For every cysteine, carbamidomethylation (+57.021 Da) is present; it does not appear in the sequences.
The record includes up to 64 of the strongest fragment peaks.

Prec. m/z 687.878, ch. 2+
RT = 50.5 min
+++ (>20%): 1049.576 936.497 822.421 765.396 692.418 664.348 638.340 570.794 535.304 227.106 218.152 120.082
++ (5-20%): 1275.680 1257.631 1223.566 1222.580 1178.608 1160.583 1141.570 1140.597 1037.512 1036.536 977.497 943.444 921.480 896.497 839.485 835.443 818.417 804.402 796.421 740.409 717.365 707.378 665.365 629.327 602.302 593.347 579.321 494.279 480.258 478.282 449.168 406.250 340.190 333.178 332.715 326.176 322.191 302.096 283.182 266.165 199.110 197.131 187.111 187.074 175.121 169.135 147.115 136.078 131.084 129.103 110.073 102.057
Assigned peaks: 147.115 y1 +K | 218.152 y2 +A | 333.178 y3 +D | 480.258 y4 +F | 579.321 y5 +V | 707.378 y6 +Q | 835.443 y7 +Q | 936.497 y8 +T | 1049.576 y9 +L | 1178.608 y10 +E | 1275.680 y11 +P | 638.340 y11^2+ | 197.131 b2 +VP | 326.176 b3 +E | 796.421 b7 | 129.103 y1-H2O | 818.417 y7-NH3 | 629.327 y11-H2O^2+ | 169.135 a2 | 340.190 internal PEL | 102.057 immonium E | 120.082 immonium F
Ranked matches:
1) VPELTQQVFDAK 99%
Theoretical neutral mass: 1373.7191 Da
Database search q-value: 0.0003
Protein: Tubulin beta chain (TUBB, P07437)
Neutral mass: 1373.741 Da
Termini: one end was not made by the enzyme

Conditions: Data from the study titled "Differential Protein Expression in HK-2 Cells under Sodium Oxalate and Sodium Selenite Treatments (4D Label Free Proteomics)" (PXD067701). Taxon: Homo sapiens. Proteins were cut into peptides with trypsin. Measured on Q Exactive (HCD).